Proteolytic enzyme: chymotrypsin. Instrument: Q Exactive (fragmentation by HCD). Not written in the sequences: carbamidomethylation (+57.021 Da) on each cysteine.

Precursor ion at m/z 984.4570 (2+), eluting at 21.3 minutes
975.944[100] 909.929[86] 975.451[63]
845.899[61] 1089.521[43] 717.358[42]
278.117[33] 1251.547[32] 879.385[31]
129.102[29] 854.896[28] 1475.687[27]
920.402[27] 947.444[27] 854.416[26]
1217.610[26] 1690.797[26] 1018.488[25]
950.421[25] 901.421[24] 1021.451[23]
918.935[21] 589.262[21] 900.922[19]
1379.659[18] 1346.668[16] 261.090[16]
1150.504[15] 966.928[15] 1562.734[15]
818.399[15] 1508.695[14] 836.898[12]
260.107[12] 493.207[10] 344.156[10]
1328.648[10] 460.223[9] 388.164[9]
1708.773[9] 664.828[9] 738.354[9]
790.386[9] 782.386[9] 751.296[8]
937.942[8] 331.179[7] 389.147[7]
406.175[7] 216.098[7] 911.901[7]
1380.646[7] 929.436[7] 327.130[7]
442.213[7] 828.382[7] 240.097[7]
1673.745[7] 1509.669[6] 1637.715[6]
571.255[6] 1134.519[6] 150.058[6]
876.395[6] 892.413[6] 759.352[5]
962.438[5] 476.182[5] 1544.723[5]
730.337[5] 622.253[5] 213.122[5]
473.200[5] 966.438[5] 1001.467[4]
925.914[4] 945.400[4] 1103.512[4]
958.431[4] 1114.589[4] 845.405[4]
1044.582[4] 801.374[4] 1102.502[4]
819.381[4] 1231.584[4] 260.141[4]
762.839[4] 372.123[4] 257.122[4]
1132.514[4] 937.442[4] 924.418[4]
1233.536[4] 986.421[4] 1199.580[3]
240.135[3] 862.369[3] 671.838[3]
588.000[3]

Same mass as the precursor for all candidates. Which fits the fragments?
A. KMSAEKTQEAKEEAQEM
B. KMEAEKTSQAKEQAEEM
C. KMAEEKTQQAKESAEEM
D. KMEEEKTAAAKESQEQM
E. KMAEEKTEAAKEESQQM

Best fit: E
Count the b and y ions that match: 7 for A, 15 for B, 18 for C, 20 for D and 35 for E.

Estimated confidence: 0.99
Marked peaks:
975.944: p-NH3^2+
909.929: b(16)^2+
975.451: p-H2O^2+
845.899: b(15)^2+
1089.521: b(10)
717.358: b(6)
278.117: y(2)
1251.547: y(11)
879.385: y(7)
854.896: y(15)^2+
1475.687: b(13)
920.402: y(16)^2+
947.444: b(8)
1217.610: b(11)
1690.797: b(15)
1018.488: b(9)
950.421: y(8)
901.421: b(16)-NH3^2+
1021.451: y(9)
589.262: b(5)
900.922: b(16)-H2O^2+
1379.659: y(12)
1346.668: b(12)
261.090: y(2)-NH3
1150.504: y(10)
1562.734: b(14)
818.399: b(7)
1508.695: y(13)
836.898: b(15)-H2O^2+
260.107: y(2)-H2O
493.207: y(4)
344.156: SQQ internal
1328.648: b(12)-H2O
460.223: b(4)
388.164: y(3)-H2O
1708.773: y(15)
664.828: b(12)-H2O^2+
738.354: b(13)^2+
751.296: y(6)
331.179: b(3)
389.147: y(3)-NH3
406.175: y(3)
216.098: SQ internal
911.901: y(16)-NH3^2+
929.436: b(8)-H2O
442.213: b(4)-H2O
1673.745: b(15)-NH3
1637.715: y(14)
571.255: b(5)-H2O
150.058: y(1)
476.182: y(4)-NH3
1544.723: b(14)-H2O
622.253: y(5)
473.200: ESQQ internal
1001.467: b(9)-NH3
801.374: b(7)-NH3
819.381: y(14)^2+
260.141: b(2)
257.122: QQ internal
1132.514: y(10)-H2O
1233.536: y(11)-H2O
862.369: y(7)-NH3